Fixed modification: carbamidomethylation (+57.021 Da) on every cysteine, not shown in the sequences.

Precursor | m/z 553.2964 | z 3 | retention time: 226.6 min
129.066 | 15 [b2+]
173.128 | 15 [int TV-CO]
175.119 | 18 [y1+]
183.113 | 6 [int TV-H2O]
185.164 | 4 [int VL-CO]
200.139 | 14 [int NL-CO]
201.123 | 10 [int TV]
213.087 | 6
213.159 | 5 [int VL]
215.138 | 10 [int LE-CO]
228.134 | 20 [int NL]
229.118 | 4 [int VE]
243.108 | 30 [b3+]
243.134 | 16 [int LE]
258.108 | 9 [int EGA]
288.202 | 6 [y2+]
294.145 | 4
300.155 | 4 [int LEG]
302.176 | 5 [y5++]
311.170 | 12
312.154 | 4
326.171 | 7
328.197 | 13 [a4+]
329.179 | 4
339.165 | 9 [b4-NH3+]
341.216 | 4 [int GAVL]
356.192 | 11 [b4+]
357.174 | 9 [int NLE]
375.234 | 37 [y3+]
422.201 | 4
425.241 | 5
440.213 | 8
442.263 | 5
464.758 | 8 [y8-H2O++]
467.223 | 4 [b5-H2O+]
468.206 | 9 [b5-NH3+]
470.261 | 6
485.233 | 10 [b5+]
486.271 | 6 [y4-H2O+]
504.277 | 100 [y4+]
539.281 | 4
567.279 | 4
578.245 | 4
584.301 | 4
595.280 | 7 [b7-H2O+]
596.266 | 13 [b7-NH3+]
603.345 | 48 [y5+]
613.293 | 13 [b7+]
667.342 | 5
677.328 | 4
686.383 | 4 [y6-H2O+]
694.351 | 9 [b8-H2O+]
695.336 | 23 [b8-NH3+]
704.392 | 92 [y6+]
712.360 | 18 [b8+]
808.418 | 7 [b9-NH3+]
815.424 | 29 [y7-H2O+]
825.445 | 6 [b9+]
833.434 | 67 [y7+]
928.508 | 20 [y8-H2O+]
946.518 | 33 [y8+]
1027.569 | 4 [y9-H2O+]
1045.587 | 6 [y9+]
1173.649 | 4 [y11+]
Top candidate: GANLEGAVLETVESIR (very high, 99%)
Monoisotopic mass: 1656.8683 Da
Error: -0.5 ppm
Share of listed intensity explained: 90%
Bond coverage: 13 of 15
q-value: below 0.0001
Observed mass: 1656.867 Da
Order not shown by the fragments: G1-A2, G6-A7

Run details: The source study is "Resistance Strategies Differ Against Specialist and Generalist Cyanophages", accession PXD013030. The sample was digested using trypsin. The peptide ions were fragmented by HCD; the mass spectrometer was Q Exactive.